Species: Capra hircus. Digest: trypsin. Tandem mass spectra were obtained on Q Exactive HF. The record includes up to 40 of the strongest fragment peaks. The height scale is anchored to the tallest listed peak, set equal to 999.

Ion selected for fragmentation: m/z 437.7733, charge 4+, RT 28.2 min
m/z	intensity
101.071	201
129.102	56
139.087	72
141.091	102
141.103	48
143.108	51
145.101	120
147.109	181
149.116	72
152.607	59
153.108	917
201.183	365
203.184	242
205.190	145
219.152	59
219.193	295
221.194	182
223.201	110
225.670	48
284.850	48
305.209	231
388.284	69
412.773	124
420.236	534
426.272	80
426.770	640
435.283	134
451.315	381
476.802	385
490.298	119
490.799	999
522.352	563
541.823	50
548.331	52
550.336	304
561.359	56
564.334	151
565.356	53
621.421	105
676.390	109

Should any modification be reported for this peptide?
Yes, this peptide has an iTRAQ 8-plex tag on the N-terminus, an iTRAQ 8-plex tag on K2 and an iTRAQ 8-plex tag on K7.

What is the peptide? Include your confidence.
(itraq8)-DK(itraq8)QFVAK(itraq8) (99%)

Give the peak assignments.
imm(Q) 101.071, intact tag 305.209, b1 420.236, b2++ 426.770, y1 451.315, b3++ 490.799, y2 522.352, b4++ 564.334, y3 621.421